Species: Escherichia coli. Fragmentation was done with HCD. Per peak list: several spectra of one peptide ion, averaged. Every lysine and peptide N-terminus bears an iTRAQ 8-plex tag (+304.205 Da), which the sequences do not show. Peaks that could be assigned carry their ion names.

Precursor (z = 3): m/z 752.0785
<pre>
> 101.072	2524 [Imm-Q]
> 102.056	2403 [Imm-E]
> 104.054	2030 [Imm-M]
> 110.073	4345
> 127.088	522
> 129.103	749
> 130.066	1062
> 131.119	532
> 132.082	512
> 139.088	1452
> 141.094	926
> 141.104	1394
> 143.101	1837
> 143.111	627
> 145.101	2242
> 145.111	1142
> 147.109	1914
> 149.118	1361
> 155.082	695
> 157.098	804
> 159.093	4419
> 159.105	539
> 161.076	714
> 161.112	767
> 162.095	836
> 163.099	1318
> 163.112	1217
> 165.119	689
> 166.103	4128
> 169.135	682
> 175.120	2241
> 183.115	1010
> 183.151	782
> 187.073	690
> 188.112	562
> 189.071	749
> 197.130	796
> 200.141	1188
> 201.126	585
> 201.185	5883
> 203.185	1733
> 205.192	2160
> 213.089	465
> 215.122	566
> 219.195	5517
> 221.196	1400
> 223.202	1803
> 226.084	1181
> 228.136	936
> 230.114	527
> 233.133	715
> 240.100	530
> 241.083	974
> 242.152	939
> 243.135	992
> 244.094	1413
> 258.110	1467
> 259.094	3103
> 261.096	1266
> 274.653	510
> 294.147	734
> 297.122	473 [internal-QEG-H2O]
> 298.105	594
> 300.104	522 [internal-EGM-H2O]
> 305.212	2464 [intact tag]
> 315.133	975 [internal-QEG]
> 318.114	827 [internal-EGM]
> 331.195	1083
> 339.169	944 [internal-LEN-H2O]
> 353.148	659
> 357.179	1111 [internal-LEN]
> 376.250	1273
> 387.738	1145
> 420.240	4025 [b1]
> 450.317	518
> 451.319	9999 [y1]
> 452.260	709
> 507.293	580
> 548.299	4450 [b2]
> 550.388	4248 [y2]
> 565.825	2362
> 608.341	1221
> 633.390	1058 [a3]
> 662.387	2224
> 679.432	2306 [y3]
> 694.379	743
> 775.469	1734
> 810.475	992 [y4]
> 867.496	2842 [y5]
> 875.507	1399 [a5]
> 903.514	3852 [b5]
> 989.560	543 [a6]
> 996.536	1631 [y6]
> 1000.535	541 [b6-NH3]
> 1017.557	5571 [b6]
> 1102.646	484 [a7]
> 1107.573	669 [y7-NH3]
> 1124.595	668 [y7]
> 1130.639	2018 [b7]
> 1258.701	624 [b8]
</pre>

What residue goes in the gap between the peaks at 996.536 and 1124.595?
With a residue mass of 128.059, glutamine (Q) matches the gap of 128.059.

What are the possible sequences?
DQLLENLQEGMEVK
Assignment confidence: near certain

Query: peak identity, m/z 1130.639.
The ion observed at m/z 1130.639 is b7. It represents the first 7 residues (DQLLENL), charge 1+.

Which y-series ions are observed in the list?
y1, y2, y3, y4, y5, y6 and y7.